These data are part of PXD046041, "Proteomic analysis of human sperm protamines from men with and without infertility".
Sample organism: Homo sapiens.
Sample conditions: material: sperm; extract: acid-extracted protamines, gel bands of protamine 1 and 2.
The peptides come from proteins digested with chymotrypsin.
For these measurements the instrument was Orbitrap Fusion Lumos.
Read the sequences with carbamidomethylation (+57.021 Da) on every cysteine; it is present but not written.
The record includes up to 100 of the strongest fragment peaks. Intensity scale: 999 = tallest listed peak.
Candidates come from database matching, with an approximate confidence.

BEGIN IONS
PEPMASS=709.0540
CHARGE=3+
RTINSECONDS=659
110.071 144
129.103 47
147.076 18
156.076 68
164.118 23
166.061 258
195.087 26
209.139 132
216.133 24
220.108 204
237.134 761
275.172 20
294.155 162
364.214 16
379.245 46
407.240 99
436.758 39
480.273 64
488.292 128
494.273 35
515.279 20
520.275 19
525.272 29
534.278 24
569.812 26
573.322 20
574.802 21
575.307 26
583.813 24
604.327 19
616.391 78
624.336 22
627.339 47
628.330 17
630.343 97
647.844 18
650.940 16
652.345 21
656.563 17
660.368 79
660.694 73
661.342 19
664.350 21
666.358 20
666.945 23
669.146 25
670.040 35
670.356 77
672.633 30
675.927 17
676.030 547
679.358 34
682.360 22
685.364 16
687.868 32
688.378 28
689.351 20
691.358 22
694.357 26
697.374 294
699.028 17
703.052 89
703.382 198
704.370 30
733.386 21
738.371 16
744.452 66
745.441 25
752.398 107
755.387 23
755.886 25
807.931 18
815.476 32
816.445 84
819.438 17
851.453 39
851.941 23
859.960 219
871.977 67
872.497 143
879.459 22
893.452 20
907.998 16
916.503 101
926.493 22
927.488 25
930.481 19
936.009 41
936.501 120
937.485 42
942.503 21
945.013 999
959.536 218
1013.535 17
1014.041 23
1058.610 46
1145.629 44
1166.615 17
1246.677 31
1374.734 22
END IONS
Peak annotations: y1 +Q (147.076), y2 +K (275.172), y4 +GR (488.292), y5 +K (616.391), y6 +Q (744.452), y7 +A (815.476), y8 +G (872.497), y8(2+) (436.758), y9 +S (959.536), y9(2+) (480.273), y10 +V (1058.610), y11 +S (1145.629), y11(2+) (573.322), y12 +T (1246.677), y13 +Q (1374.734), y13(2+) (687.868), y14(2+) +E (752.398), y15(2+) +K (816.445), y16(2+) +S (859.960), y17(2+) +L (916.503), y18(2+) +G (945.013), y18(3+) (630.343), y19(2+) +H (1013.535), y19(3+) (676.030), b2 +VH (237.134), b3 +G (294.155), b4 +L (407.240), b5 +S (494.273), b8 +KEQ (879.459), b10(2+) +TS (534.278), b11 +V (1166.615), b11(2+) (583.813), b14(2+) +SGA (691.358), b15(2+) +Q (755.387), b16(2+) +K (819.438), y6-NH3(2+) (364.214), y9-NH3 (942.503), y13-NH3(2+) (679.358), y15-NH3(2+) (807.931), y16-NH3(2+) (851.453), y17-NH3(2+) (907.998), y18-H2O(2+) (936.009), y18-NH3(2+) (936.501), b7-H2O (733.386), b10-H2O(2+) (525.272), b11-H2O(2+) (574.802), b11-NH3(2+) (575.307), b14-H2O(2+) (682.360), a2 (209.139), a4 (379.245), prec-H2O(3+) (703.052), prec-NH3(3+) (703.382), HG internal (195.087), SK internal (216.133), imm(H) (110.071), b15(2+)+i (755.886), y19(2+)+i (1014.041)
Rank 1: VHGLSKEQTSVSGAQKGRKQ - almost certain, 99%
Calculated mass: 2124.1400 Da | Cleavages seen: 18 of 19 | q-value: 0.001 | Source protein: Semenogelin-1 (SEMG1, P04279) | Location: 168-187 | Protein's organism: Homo sapiens | Neutral mass: 2124.140 Da | Peptide ends: one end was not made by the enzyme | Residues the ladder does not order: G17-R18